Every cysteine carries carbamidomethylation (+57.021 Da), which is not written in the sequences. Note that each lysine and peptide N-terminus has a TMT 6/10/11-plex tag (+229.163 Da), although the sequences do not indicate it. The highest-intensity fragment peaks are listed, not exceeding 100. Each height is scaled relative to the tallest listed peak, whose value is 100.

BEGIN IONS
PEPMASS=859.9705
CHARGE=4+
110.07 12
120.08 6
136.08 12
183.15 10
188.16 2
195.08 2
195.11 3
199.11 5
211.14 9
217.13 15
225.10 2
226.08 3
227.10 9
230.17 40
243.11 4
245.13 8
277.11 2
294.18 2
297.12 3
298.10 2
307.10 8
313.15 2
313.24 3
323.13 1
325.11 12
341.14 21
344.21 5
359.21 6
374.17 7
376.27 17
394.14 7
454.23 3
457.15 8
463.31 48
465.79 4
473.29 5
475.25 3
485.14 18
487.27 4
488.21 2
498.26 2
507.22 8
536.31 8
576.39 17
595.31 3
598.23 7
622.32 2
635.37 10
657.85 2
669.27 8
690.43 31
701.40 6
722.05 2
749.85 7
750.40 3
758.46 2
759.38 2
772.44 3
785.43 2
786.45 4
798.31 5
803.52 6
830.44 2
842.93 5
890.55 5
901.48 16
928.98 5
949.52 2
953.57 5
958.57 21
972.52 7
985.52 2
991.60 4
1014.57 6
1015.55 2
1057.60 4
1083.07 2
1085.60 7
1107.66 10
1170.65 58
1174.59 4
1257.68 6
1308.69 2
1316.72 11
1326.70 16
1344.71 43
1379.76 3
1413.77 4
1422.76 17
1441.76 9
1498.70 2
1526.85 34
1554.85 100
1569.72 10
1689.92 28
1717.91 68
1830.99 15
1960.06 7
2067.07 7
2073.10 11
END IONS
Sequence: EQNKPDSSPLYIQNPFETSLNISK [firm, 99%]
Mods: only the fixed ones | Molecular formula: C145[13C]12H249N34[15N]3O48 | Monoisotopic mass: 3435.8494 Da | Precursor mass error: +1.0 ppm | Explained intensity: 66% | Cleavages seen: 18 of 23 | From protein: Poly(A) RNA polymerase, mitochondrial (MTPAP, Q9NVV4) | Protein positions: 465-488 | Protein's organism: Homo sapiens | Observed mass: 3435.853 Da | Order taken from the database: N3-K4, P5-D6, Q13-N14, P15-E17
Marked peaks: 1554.85: b10, 1717.91: b11, 1170.65: b6, 463.31: y2, 1344.71: b8, 230.17: intact tag, 1526.85: a10, 690.43: y4, 1689.92: a11, 958.57: b4, 376.27: y1, 576.39: y3, 1326.70: b8-H2O, 1830.99: b12, 217.13: int. PF-CO, 136.08: immonium Y, 2073.10: b14, 1316.72: a8, 183.15: int. PL-CO, 1441.76: b9, 211.14: int. PL, 245.13: int. PF, 374.17: int. PFE, 359.21: b1, 1257.68: b7, 803.52: y5, 120.08: immonium F, 890.55: y6, 991.60: y7, 487.27: b2, 1413.77: a9, 243.11: int. QN, 488.21: int. NPFE

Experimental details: Sample: Homo sapiens. Sample conditions: strain: hiPSC-derived retinal pigment epithelium (from IMR-90 fibroblast iPSCs); material: cells. Enzyme used for proteolysis: trypsin. Instrument = Q Exactive. Peaks come from MaxQuant's processed lists, in which most multiply charged fragments are given as 1+.